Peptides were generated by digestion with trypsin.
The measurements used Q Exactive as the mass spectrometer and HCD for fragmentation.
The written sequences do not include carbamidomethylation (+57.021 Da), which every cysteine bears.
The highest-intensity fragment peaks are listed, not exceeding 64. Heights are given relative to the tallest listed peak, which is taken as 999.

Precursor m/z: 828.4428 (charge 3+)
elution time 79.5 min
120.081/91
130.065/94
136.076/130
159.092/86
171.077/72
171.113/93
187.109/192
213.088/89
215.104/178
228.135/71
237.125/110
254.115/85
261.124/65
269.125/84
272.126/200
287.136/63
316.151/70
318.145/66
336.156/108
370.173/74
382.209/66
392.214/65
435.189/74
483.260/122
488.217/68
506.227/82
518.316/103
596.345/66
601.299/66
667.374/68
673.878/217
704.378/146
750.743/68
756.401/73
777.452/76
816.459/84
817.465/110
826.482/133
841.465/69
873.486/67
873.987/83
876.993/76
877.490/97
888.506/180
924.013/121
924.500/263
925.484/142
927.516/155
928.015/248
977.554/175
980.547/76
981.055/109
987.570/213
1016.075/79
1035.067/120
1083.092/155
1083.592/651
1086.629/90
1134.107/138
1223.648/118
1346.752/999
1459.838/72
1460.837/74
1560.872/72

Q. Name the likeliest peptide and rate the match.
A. TSTYALTNATLPYVVALADKGWK (confidence 0.99)

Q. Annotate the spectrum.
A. 518.316 -> y4, 704.378 -> y6, 817.465 -> y7, 888.506 -> y8, 987.570 -> y9, 1086.629 -> y10, 1346.752 -> y12, 673.878 -> y12^2, 1459.838 -> y13, 1560.872 -> y14, 816.459 -> y15^2, 873.486 -> y16^2, 924.013 -> y17^2, 980.547 -> y18^2, 1016.075 -> y19^2, 171.077 -> b2-H2O, 272.126 -> b3-H2O, 435.189 -> b4-H2O, 506.227 -> b5-H2O, 269.125 -> int. TNA-H2O, 287.136 -> int. TNA, 318.145 -> int. TYA-H2O, 336.156 -> int. TYA, 136.076 -> imm. Y, 159.092 -> imm. W, 873.987 -> y16^2 isotope, 981.055 -> y18^2 isotope, 1460.837 -> y13 isotope

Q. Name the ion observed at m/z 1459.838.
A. Identity of m/z 1459.838: y13 - the last 13 residues (LPYVVALADKGWK), charge 1+.

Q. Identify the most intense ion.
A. Ion y12 is the peak at m/z 1346.752: the last 12 residues (PYVVALADKGWK), charge 1+.

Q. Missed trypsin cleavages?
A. Missed sites: 1, after K20.

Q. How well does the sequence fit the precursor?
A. Theory gives m/z 828.4442; the error is then -1.7 ppm.